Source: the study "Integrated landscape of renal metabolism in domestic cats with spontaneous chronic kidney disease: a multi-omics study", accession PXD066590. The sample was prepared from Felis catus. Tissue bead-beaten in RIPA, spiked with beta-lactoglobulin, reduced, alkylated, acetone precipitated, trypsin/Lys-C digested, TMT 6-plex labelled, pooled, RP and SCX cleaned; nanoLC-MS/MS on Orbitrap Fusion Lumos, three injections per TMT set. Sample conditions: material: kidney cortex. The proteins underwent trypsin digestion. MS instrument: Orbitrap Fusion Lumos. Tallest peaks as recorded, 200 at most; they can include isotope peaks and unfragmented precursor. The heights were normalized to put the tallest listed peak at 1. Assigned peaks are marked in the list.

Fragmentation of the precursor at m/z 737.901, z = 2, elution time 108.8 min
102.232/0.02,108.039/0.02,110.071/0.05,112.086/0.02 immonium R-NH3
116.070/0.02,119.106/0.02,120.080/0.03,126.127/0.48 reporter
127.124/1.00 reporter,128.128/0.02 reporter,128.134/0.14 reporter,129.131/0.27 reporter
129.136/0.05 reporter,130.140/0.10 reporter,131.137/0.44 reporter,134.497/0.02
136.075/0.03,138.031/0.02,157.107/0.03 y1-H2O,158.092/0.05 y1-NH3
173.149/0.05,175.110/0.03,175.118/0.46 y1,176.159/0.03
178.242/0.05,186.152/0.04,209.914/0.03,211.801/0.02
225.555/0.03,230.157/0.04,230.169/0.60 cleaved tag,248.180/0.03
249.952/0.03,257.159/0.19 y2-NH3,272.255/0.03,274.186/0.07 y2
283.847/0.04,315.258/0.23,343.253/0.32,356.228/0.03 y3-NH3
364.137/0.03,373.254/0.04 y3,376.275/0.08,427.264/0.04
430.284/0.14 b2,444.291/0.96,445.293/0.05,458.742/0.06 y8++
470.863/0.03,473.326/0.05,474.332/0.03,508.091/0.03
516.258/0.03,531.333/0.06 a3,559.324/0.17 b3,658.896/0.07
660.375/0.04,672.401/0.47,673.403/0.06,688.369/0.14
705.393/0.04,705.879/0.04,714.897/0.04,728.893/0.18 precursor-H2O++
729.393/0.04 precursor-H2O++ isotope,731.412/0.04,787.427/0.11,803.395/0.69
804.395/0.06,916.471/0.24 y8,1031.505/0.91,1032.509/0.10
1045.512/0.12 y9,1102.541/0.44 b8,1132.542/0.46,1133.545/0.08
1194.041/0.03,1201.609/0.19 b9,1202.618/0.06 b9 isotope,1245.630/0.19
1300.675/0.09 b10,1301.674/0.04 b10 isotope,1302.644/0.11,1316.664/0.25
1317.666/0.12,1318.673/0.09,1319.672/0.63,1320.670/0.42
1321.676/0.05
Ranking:
* (+229.16)-TVEVADEEVVR [95%]
PTMs: a TMT 6/10/11-plex tag on the N-terminus | Formula: C60[13C]4H108N15[15N]O23 | Calculated monoisotopic mass: 1473.7878 Da | Bonds covered: 5 of 10 | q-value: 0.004 | Source protein: Metadherin (MTDH, A0ABI7ZI33) | Taxon: Felis catus | Neutral mass: 1473.787 Da | Order not shown by the fragments: T1-V2, V4-E8